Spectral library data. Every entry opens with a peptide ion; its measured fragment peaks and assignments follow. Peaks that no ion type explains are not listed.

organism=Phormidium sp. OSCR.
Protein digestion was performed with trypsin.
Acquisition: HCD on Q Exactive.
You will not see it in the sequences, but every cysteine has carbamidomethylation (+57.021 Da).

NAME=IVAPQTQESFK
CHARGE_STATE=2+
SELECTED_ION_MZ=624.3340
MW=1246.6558
1) 86.097|52 = imm(L/I)
2) 101.071|6 = imm(Q)
3) 102.055|2 = imm(E)
4) 120.081|6 = imm(F)
5) 129.102|11 = y1-H2O
6) 130.086|5 = y1-NH3
7) 141.102|8 = internal AP-CO
8) 143.117|1 = internal VA-CO
9) 147.113|8 = y1
10) 169.096|5 = internal AP
11) 171.112|1 = internal VA
12) 185.165|100 = a2
13) 198.123|4 = internal PQ-CO
14) 213.159|84 = b2
15) 217.081|1 = internal ES
16) 226.117|14 = internal PQ
17) 230.113|1 = internal QT
18) 284.196|15 = b3
19) 294.180|2 = y2
20) 297.156|2 = internal APQ
21) 327.166|2 = internal PQT
22) 381.211|5 = y3
23) 425.208|2 = y7-H2O^2+
24) 473.734|9 = y8-H2O^2+
25) 474.229|11 = y8-NH3^2+
26) 482.739|71 = y8^2+
27) 509.249|3 = y9-H2O^2+
28) 510.255|3 = y4
29) 518.257|16 = y9^2+
30) 584.266|3 = internal PQTQE
31) 638.314|5 = y5
32) 739.363|23 = y6
33) 849.401|1 = y7-H2O
34) 850.394|5 = y7-NH3
35) 867.423|11 = y7
36) 946.465|2 = y8-H2O
37) 964.471|58 = y8
38) 1035.508|35 = y9
Posterior probability: 99%

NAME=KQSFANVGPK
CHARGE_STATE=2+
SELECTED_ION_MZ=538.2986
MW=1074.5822
1) 84.045|5 = imm(Q-NH3)
2) 84.081|93 = imm(K-NH3)
3) 101.071|7 = imm(Q)
4) 101.108|8 = a1
5) 120.081|2 = imm(F)
6) 129.102|100 = y1-H2O
7) 147.112|3 = y1
8) 198.086|1 = internal QS-H2O
9) 216.099|1 = internal QS
10) 226.155|3 = y2-H2O
11) 239.150|17 = b2-H2O
12) 240.134|17 = b2-NH3
13) 244.165|14 = y2
14) 257.161|9 = b2
15) 301.187|20 = y3
16) 363.163|1 = internal QSF
17) 400.256|6 = y4
18) 465.246|2 = b9^2+
19) 491.257|2 = b4
20) 514.296|2 = y5
21) 529.784|8 = prec-NH3^2+
22) 585.338|8 = y6
23) 732.409|10 = y7
24) 819.435|45 = y8
25) 929.471|1 = b9
26) 930.467|8 = y9-NH3
27) 947.493|16 = y9
Posterior probability: 99%